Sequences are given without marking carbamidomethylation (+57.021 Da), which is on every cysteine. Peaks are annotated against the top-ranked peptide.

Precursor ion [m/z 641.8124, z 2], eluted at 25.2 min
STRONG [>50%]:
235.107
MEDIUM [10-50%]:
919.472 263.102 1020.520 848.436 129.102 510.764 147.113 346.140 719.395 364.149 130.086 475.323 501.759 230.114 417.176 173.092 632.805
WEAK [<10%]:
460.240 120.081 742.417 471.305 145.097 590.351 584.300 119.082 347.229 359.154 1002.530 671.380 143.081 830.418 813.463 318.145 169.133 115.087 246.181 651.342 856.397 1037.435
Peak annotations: 147.113 (y1 +K); 246.181 (y2 +V); 347.229 (y3 +T); 475.323 (y4 +K); 590.351 (y5 +D); 719.395 (y6 +E); 848.436 (y7 +E); 919.472 (y8 +A); 460.240 (y8++); 1020.520 (y9 +T); 510.764 (y9++); 584.300 (y10++ +F); 263.102 (b2 +DF); 364.149 (b3 +T); 1037.435 (b9); 129.102 (y1-H2O); 130.086 (y1-NH3); 830.418 (y7-H2O); 501.759 (y9-H2O++); 346.140 (b3-H2O); 417.176 (b4-H2O); 235.107 (a2); 632.805 (prec-H2O++); 145.097 (int. TA-CO); 173.092 (int. TA); 120.081 (immonium F)
Candidate: DFTAEEDKTVK
Probability correct: 0.99
Calculated mass: 1281.6089 Da | Species: Nasonia vitripennis

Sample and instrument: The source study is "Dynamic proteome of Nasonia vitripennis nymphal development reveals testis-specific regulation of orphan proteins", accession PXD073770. The biological material was derived from Nasonia vitripennis. Enzymatic digestion was performed using trypsin. The data come from Q Exactive HF.